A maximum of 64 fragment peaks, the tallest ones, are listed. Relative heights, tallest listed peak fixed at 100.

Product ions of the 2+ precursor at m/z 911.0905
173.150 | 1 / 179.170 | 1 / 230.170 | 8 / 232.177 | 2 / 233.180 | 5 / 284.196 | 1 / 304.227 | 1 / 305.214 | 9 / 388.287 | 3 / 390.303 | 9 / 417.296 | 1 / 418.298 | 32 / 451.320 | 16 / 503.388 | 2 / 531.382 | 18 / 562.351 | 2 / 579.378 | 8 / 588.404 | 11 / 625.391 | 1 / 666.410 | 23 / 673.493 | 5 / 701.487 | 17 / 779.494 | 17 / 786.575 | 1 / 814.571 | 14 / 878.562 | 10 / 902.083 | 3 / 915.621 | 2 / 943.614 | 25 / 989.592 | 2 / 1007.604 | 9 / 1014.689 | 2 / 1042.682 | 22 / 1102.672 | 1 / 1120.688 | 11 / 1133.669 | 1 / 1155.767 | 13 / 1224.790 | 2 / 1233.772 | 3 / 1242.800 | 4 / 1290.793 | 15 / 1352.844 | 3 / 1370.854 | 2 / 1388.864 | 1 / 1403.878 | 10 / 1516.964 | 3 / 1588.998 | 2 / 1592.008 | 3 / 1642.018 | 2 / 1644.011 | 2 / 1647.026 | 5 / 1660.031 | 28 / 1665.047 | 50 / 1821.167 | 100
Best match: [TMTpro]-LIGLLEVLSQK[TMTpro]
Certainty: 99%
Chemical formula: C72[13C]14H151N15[15N]4O22 | Theoretical neutral mass: 1820.1632 Da | Precursor mass error: +1.8 ppm | Matched intensity: 78% | Bonds covered: 10 of 10 | Source protein: Filamin-C (FLNC, A0A9F5IMK9) | Protein positions: 73-83 | Taxon: Python bivittatus | Precursor neutral mass: 1820.166 Da
Ion assignments:
- 451.320: y1
- 579.378: y2
- 666.410: y3
- 779.494: y4
- 878.562: y5
- 1007.604: y6
- 1120.688: y7
- 1233.772: y8
- 1290.793: y9
- 1403.878: y10
- 418.298: b1
- 531.382: b2
- 588.404: b3
- 701.487: b4
- 814.571: b5
- 943.614: b6
- 1042.682: b7
- 1155.767: b8
- 1242.800: b9
- 1370.854: b10
- 562.351: y2-NH3
- 989.592: y6-H2O
- 1102.672: y7-H2O
- 1224.790: b9-H2O
- 1352.844: b10-H2O
- 390.303: a1
- 503.388: a2
- 673.493: a4
- 786.575: a5
- 915.621: a6
- 1014.689: a7
- 902.083: p-H2O 2+
- 1821.167: p
- 284.196: int. IGL
- 305.214: whole tag

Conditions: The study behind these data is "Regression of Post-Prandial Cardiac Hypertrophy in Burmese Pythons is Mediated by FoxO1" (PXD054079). Organism(s): Python bivittatus. The sample: material: heart ventricle tissue; mixed: pooled feeding timepoints (TMT multiplex). The digesting enzyme was trypsin. MS/MS acquired on Q Exactive HF-X. Note that fragments of known charge are reported as if singly charged.